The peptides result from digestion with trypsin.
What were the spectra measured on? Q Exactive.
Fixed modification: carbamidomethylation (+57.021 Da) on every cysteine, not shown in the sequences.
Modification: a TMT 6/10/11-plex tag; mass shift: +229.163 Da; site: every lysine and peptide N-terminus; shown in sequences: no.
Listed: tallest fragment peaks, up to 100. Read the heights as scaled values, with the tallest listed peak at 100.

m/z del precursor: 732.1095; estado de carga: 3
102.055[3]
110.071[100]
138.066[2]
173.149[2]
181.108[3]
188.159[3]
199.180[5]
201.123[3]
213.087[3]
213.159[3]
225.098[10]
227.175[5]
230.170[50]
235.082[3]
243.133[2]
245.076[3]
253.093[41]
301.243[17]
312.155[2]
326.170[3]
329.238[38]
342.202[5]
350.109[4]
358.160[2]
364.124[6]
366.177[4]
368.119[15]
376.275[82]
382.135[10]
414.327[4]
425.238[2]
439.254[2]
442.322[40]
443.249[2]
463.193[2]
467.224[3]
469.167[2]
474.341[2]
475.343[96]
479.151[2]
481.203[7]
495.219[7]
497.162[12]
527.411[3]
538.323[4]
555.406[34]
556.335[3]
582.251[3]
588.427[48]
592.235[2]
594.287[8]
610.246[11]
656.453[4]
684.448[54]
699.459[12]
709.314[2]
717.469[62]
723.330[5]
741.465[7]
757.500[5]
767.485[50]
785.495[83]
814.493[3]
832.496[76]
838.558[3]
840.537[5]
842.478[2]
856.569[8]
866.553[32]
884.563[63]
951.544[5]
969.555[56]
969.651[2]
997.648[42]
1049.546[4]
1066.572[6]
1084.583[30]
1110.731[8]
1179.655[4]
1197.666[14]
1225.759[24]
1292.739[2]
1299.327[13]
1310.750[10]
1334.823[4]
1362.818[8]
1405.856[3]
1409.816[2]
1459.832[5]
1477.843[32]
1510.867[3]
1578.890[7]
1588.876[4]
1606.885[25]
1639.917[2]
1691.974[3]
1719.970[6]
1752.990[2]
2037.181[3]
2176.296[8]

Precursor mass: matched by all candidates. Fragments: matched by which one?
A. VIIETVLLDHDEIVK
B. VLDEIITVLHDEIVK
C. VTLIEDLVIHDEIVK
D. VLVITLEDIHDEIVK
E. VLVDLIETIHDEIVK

Answer: A
Matching b and y ions: 26 for A, 14 for B, 15 for C, 16 for D and 14 for E.

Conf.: near certain
Peak annotations: y1 = 376.275; y2 = 475.343; y3 = 588.427; y4 = 717.469; y5 = 832.496; y6 = 969.555; y7 = 1084.583; y8 = 1197.666; y9 = 1310.750; y10 = 1409.816; y11 = 1510.867; y12 = 1639.917; y13 = 1752.990; b1 = 329.238; b2 = 442.322; b3 = 555.406; b4 = 684.448; b5 = 785.495; b6 = 884.563; b7 = 997.648; b8 = 1110.731; b9 = 1225.759; b10 = 1362.818; b11 = 1477.843; b12 = 1606.885; b13 = 1719.970; y4-H2O = 699.459; y5-H2O = 814.493; y6-H2O = 951.544; y7-H2O = 1066.572; y8-H2O = 1179.655; y9-H2O = 1292.739; b5-H2O = 767.485; b6-H2O = 866.553; b11-H2O = 1459.832; b12-H2O = 1588.876; a1 = 301.243; a2 = 414.327; a3 = 527.411; a4 = 656.453; a5 = 757.500; a6 = 856.569; a7 = 969.651; a10 = 1334.823; a12 = 1578.890; a13 = 1691.974; int II-CO = 199.180; int TV = 201.123; int VL = 213.159; int DH-CO = 225.098; int II = 227.175; int IE = 243.133; int DE = 245.076; int DH = 253.093; int LLD = 342.202; int DEI = 358.160; int HDE-H2O = 364.124; int LDH = 366.177; int DHD = 368.119; int HDE = 382.135; int IETV = 443.249; int LDHD = 481.203; int HDEI = 495.219; int DHDE = 497.162; Imm-E = 102.055; Imm-H = 110.071; cleaved tag = 230.170